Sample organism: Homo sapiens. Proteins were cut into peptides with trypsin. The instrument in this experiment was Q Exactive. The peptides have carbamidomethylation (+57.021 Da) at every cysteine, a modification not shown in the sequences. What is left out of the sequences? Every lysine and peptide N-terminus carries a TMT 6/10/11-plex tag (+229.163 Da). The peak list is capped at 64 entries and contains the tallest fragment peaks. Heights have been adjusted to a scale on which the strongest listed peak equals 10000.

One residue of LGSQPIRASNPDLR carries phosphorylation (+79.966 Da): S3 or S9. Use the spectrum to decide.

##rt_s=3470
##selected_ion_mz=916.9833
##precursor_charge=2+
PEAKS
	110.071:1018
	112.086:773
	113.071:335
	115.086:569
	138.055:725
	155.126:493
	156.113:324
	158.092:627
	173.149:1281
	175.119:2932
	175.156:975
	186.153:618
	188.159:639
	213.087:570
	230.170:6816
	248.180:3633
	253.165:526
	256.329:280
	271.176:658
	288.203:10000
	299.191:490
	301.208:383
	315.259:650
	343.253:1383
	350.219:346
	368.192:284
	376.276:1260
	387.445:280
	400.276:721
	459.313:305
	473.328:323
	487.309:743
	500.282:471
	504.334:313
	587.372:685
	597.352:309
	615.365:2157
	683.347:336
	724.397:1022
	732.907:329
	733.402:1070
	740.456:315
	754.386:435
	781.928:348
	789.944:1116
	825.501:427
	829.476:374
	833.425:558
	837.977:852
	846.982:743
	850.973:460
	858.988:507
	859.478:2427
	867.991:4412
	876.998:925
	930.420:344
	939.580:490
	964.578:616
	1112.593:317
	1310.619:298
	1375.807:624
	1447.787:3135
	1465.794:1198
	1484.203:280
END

Ion(s) b3 at 487.309, b4 at 615.365 and b6 at 825.501: match for S9, no match for S3. Result: site S9, LGSQPIRAS[Phospho]NPDLR.

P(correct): 99%
Fragment matches: 112.086: imm R-NH3 | 158.092: y1-NH3 | 175.119: y1 | 213.087: internal PD | 230.170: intact tag | 271.176: y2-NH3 | 288.203: y2 | 315.259: a1 | 343.253: b1 | 400.276: b2 | 459.313: a3 | 487.309: b3 | 500.282: y4 | 587.372: a4 | 597.352: b4-H2O | 615.365: b4 | 683.347: y6-H3PO4 | 724.397: b12-H3PO4++ | 754.386: y7-H3PO4 | 825.501: b6 | 867.991: precursor-H3PO4++ | 964.578: b7-NH3 | 1447.787: b12-H3PO4